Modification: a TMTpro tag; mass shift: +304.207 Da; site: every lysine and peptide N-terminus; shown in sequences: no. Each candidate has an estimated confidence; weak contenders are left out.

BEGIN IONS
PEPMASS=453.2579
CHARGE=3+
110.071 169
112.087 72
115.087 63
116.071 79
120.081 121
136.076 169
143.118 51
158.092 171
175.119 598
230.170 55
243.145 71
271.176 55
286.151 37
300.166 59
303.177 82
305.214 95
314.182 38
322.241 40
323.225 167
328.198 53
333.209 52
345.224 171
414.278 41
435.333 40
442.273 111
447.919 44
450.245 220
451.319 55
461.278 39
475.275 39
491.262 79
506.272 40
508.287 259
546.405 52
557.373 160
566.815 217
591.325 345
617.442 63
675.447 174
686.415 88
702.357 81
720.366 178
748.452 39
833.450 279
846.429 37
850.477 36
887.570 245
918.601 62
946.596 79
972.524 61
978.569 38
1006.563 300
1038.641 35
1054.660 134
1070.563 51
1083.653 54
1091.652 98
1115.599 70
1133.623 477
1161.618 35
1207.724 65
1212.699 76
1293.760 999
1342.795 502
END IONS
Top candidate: RLEM[+15.9949]YGIR, 0.98
PTMs: oxidation on M4 | Elemental formula: C53[13C]7H101N15[15N]2O16S | Theoretical neutral mass: 1356.7508 Da | Error: +0.8 ppm | Intensity explained: 40% | Bonds covered: 4 of 7 | Protein match: FERM, ARHGEF and pleckstrin domain-containing protein 1 (Farp1, F8VPU2) | Organism: Mus musculus | Precursor neutral mass: 1356.752 Da | Order not shown by the fragments: R1-M4
Assigned peaks:
* 112.087 = imm R-NH3
* 136.076 = imm Y
* 158.092 = y1-NH3+
* 175.119 = y1+
* 271.176 = y2-NH3+
* 305.214 = intact tag
* 328.198 = y3-NH3+
* 345.224 = y3+
* 491.262 = y4-NH3+
* 508.287 = y4+
* 546.405 = a2+
* 557.373 = b2-NH3+
* 591.325 = y5-CH4SO+
* 675.447 = a3+
* 686.415 = b3-NH3+
* 720.366 = y6-CH4SO+
* 833.450 = b4-NH3+
* 850.477 = b4+
* 1006.563 = b6-CH4SO+
* 1070.563 = b6+

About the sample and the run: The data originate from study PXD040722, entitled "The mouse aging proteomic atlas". Species of origin: Mus musculus. The digesting enzyme was trypsin. Tandem mass spectra were obtained on Orbitrap Fusion Lumos.